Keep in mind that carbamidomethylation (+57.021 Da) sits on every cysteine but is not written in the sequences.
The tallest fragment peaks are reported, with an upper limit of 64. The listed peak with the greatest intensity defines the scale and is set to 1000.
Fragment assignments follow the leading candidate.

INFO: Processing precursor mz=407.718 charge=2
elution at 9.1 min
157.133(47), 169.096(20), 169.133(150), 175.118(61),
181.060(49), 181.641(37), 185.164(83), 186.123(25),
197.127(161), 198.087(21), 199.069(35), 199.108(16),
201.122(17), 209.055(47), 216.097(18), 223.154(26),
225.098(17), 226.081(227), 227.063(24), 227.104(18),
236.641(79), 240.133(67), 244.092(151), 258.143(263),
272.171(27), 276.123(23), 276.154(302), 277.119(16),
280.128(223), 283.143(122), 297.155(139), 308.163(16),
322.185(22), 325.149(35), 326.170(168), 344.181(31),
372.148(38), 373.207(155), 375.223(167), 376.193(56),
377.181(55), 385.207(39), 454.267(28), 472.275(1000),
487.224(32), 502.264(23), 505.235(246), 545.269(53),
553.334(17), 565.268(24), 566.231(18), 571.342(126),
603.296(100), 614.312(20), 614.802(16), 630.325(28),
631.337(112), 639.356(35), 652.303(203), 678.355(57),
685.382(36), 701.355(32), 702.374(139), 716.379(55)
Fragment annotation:
276.154: y2
375.223: y3
472.275: y4
236.641: y4^2+
571.342: y5
685.382: y6
244.092: b2
258.143: y2-H2O
454.267: y4-H2O
553.334: y5-H2O
226.081: b2-H2O
227.063: b2-NH3
325.149: b3-H2O
216.097: a2
169.133: internal VP-CO
197.127: internal VP
326.170: internal PVE
Candidate peptides:
#1 ENVPVEK - 0.99
Molecular formula: C35H59N9O13
Theoretical neutral mass: 813.4232 Da
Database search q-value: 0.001
Neutral mass: 813.421 Da
Stretches of unproven order: E6-K7

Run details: Derived from Saccharomyces cerevisiae. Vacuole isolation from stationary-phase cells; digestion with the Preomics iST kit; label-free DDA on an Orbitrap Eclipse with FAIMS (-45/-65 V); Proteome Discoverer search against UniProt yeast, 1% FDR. Experimental condition: strain: BY4741; material: isolated vacuoles; genotype: vps35 deletion; time: stationary phase. Digestion of the proteins employed trypsin. Mass spectrometer: Orbitrap Eclipse. Fragmentation method: HCD.